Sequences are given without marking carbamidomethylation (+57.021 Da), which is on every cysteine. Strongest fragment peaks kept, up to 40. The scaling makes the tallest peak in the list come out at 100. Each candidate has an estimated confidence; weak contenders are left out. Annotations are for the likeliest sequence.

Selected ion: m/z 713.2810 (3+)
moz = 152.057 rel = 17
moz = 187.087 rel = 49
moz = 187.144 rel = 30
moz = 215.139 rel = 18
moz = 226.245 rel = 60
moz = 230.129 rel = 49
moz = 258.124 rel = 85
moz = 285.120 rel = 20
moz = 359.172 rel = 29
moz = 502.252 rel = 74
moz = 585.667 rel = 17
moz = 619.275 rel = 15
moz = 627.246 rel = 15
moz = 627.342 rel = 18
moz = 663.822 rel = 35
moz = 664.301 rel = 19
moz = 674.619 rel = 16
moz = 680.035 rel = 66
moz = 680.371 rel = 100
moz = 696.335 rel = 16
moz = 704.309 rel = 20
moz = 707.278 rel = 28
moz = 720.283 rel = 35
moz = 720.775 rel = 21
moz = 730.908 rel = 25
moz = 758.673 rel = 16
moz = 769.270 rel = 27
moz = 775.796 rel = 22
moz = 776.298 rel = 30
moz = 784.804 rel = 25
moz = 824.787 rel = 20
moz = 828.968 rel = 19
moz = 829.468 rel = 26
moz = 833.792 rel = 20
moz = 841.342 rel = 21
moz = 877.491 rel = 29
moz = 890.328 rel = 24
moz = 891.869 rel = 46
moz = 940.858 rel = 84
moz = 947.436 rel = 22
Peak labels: 502.252 (y4), 696.335 (y6 +GH), 769.270 (y13^2), 833.792 (y14^2 +E), 890.328 (y15^2 +L), 940.858 (y16^2 +T), 258.124 (b2 +AW), 359.172 (b3 +T), 627.246 (y11-H3PO4^2), 720.283 (y13-H3PO4^2), 784.804 (y14-H3PO4^2), 824.787 (y14-H2O^2), 841.342 (y15-H3PO4^2), 891.869 (y16-H3PO4^2), 230.129 (a2), 707.278 (prec-H2O^3), 187.144 (int TL-CO), 215.139 (int TL)
Matches:
- AWTLEGES(ph)DDEEGHPEEK [90%]
Chemical formula: C86H125N22O40P | Calculated monoisotopic mass: 2136.8161 Da | Precursor error: +2.4 ppm | Neutral mass: 2136.821 Da | Order taken from the database: A1-W2, G6-E12, G13-H14, P15-K18

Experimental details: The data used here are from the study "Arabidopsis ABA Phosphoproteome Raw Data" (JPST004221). Sample organism: Arabidopsis thaliana. Sample details: strain: Col-0; genotype: wild type; material: shoot; treatment: abscisic acid (ABA); dose: 50 µM; time: 90 min; extract: phosphopeptide enrichment (HAMMOC). Digestion protease: trypsin. Which instrument and fragmentation? Q Exactive and HCD.